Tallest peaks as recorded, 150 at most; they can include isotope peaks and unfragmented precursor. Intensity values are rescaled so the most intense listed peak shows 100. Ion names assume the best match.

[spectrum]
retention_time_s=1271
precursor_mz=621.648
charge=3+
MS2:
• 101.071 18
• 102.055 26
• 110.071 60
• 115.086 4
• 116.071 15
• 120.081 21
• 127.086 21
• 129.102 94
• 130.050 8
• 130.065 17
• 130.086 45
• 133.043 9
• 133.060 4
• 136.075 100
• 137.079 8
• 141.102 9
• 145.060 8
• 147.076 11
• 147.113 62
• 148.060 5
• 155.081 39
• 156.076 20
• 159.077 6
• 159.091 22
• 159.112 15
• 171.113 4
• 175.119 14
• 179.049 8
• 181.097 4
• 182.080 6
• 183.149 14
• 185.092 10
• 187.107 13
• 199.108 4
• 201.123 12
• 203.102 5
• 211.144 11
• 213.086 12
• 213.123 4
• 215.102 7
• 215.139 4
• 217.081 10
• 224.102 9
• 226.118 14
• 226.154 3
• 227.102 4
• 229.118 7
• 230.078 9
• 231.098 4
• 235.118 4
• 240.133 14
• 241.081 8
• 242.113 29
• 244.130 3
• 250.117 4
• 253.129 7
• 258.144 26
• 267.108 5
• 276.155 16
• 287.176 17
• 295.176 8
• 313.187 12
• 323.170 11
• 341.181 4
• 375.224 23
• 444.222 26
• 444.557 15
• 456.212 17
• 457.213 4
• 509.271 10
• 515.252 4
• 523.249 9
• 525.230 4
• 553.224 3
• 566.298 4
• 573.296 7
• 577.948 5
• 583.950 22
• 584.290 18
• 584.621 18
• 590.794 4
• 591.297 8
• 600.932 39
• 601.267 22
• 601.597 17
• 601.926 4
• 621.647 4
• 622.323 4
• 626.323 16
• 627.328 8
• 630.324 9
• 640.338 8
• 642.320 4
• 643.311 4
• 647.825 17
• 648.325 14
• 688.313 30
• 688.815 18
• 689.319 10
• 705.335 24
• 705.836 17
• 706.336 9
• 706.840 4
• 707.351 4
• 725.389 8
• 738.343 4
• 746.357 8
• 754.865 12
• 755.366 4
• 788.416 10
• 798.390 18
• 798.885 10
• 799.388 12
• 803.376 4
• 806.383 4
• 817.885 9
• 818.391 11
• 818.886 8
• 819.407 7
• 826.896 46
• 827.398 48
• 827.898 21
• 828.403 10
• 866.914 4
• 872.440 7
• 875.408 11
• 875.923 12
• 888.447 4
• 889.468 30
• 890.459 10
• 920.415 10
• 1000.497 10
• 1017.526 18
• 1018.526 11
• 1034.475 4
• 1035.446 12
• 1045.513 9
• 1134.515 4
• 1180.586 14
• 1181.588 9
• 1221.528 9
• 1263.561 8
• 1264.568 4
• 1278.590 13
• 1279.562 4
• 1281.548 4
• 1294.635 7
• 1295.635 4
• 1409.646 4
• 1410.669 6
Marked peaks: 101.071 -> imm. Q | 102.055 -> imm. E | 129.102 -> y1-H2O | 130.086 -> y1-NH3 | 136.075 -> imm. Y | 137.079 -> imm. Y M+1 | 147.113 -> y1 | 183.149 -> a2 | 211.144 -> b2 | 224.102 -> PGS-H2O internal | 226.118 -> GSV-H2O internal | 242.113 -> PGS internal | 244.130 -> GSV internal | 258.144 -> y2-H2O | 276.155 -> y2 | 341.181 -> PGSV internal | 375.224 -> y3 | 509.271 -> y9^2 | 583.950 -> y16^3 | 590.794 -> y10^2 | 621.647 -> prec^3 | 643.311 -> b12-NH3^2 | 647.825 -> y11^2 | 648.325 -> y11^2 M+1 | 705.335 -> y12^2 | 705.836 -> y12^2 M+1 | 706.336 -> y12^2 M+2 | 706.840 -> y12^2 M+3 | 746.357 -> y13-NH3^2 | 754.865 -> y13^2 | 755.366 -> y13^2 M+1 | 788.416 -> y7 | 798.390 -> y14^2 | 798.885 -> y14^2 M+1 | 799.388 -> y14^2 M+2 | 817.885 -> y15-H2O^2 | 818.391 -> y15-NH3^2 | 818.886 -> y15-NH3^2 M+1 | 826.896 -> y15^2 | 827.398 -> y15^2 M+1 | 827.898 -> y15^2 M+2 | 828.403 -> y15^2 M+3 | 866.914 -> y16-NH3^2 | 872.440 -> y8-NH3 | 875.408 -> y16^2 | 889.468 -> y8 | 1000.497 -> y9-NH3 | 1017.526 -> y9 | 1018.526 -> y9 M+1 | 1180.586 -> y10 | 1181.588 -> y10 M+1 | 1294.635 -> y11 | 1295.635 -> y11 M+1 | 1409.646 -> y12
Best match: IPGSVDNYQTARADVEK (secure, 99%)
Modifications: none
Formula: C79H127N23O29
Explained intensity: 50%
Residues whose order the peaks leave open: A11-D14

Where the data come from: The origin of the sample is Homo sapiens. Sample conditions: strain: EBV-transformed B-lymphoblastoid cell line; material: cells; medium: RPMI with 10% fetal calf serum; extract: HLA-DQ bound peptides, anti-DQ affinity purification and acid elution; method: nano-LC C18, Q Exactive data-dependent acquisition, positive mode. Spectra were acquired by HCD fragmentation.